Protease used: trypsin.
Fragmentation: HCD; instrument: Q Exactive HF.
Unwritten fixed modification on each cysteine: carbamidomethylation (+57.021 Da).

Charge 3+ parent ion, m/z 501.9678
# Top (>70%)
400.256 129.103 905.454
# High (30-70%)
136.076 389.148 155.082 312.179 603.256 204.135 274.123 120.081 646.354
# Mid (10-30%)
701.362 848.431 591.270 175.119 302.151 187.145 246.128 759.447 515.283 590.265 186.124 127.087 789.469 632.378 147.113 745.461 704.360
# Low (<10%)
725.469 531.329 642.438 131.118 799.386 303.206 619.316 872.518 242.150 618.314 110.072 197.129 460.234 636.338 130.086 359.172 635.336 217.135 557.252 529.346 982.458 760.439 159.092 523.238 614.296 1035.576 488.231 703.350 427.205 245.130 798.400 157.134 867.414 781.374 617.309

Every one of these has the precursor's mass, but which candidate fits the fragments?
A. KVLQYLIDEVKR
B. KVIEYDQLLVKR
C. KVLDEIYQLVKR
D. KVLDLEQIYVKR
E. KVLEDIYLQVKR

Result: A, KVLQYLIDEVKR.

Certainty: confident
Assignments:
m/z 136.08: imm(Y)
m/z 175.12: y1
m/z 531.33: y4
m/z 632.38: b5
m/z 646.35: y5
m/z 745.46: b6
m/z 759.45: y6
m/z 872.52: y7
m/z 1035.58: y8